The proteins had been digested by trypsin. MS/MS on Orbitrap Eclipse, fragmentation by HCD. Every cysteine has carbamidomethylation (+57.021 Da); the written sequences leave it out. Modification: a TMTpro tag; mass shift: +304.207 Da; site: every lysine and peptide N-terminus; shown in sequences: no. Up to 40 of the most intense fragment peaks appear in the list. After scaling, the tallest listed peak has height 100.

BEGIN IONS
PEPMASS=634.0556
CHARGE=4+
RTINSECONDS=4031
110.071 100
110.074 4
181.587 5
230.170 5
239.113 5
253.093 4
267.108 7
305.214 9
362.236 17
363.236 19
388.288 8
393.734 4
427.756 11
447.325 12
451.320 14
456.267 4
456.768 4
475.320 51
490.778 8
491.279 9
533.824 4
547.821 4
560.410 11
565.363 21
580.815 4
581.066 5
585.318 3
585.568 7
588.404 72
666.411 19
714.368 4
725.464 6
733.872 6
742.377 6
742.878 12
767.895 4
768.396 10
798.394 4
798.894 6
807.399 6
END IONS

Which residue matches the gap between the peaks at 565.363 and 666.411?
The interval measures 101.048 and matches threonine (T), residue mass 101.048.

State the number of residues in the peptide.
16 residues in total.

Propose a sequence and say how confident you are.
{"GLLHEGS(ph)LS(ph)QEDHTNK": "very high, 98%"}

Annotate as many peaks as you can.
imm. H 110.071, internal-HT 239.113, internal-DH 253.093, internal-HE 267.108, tag ion 305.214, b1 362.236, b4²⁺ 363.236, b5²⁺ 427.756, a2 447.325, y1 451.320, b6²⁺ 456.267, b2 475.320, b7-H3PO4²⁺ 490.778, b7-H3PO4²⁺ M+1 491.279, a3 560.410, y2 565.363, b3 588.404, y3 666.411, b4 725.464